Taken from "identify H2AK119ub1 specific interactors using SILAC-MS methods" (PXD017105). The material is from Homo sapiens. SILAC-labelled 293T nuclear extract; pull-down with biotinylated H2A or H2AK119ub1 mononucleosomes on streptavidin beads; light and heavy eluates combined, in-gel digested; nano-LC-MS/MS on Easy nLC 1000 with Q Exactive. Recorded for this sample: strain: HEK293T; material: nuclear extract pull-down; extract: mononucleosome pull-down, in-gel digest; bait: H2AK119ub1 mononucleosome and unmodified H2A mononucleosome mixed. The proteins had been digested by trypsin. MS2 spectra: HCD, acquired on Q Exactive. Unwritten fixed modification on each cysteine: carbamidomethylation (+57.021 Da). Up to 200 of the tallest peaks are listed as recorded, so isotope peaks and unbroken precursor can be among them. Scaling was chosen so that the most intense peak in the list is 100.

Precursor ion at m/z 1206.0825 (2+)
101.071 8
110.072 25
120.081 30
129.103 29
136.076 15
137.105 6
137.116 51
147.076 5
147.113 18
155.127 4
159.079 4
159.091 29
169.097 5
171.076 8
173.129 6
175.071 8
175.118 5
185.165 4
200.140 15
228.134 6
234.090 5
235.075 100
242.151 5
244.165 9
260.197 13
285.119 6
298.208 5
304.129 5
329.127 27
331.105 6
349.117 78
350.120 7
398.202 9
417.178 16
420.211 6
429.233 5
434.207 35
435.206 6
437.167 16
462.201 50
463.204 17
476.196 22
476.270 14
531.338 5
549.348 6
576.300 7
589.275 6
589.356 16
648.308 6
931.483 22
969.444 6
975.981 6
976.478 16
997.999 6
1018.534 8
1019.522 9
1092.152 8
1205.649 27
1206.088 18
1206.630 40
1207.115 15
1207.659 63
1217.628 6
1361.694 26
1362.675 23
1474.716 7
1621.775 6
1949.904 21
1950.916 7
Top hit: M[Oxidation]SNIPACFLGSAQSENVLTDIK - 90%
Theoretical neutral mass: 2410.1508 Da
Share of listed intensity explained: 49%
Backbone bonds with an ion: 10 of 21
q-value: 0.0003
Source protein: Bifunctional 3'-5' exonuclease/ATP-dependent helicase WRN (WRN, Q14191)
Position in protein: 611-632
Taxon: Homo sapiens
Assignments: b2 235.075, b3 349.117, b4 462.201, a4 434.207, F immonium 120.081, y1-18 129.103, int PAC 329.127, y13 1361.694, int PACF 476.196, y1 147.113, precursor^2 1206.088, b4 13C 463.204, y5 589.356, y4 476.270, y2 260.197, b4-64 398.202, Q immonium 101.071, y9 1018.534, b2-64 171.076, b3 13C 350.120, b3-18 331.105, y11 1217.628, b3-64 285.119, int VLTD 429.233